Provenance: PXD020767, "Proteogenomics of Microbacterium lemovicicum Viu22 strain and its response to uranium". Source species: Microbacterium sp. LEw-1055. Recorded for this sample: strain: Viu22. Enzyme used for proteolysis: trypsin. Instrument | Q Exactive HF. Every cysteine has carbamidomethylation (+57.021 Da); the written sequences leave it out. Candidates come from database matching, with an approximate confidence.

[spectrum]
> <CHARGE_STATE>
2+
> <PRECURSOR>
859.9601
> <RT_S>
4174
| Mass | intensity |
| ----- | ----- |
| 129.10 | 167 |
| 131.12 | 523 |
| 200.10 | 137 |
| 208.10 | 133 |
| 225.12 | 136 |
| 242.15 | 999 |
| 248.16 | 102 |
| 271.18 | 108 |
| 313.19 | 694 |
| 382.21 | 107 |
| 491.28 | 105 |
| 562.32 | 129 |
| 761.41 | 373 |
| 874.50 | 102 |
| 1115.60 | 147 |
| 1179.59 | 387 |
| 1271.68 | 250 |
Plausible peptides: {"LQAAGVSAM(+15.99)IGAAASGVTK": 0.90}
PTMs: oxidation on M9
Chemical formula: C72H127N21O25S
Error: +1.4 ppm
Intensity explained: 72%
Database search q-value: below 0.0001
Order not fixed by the main ion series: L1-Q2, A4-V6, S7-M9, G11-A13, S15-V17, T18-K19
Annotated peaks: 242.15 [b2], 313.19 [b3], 1179.59 [y13], 761.41 [y9], 129.10 [y1-18], 200.10 [internal QA], 225.12 [b2-17], 562.32 [y6], 491.28 [y5], 874.50 [y10], 248.16 [y2]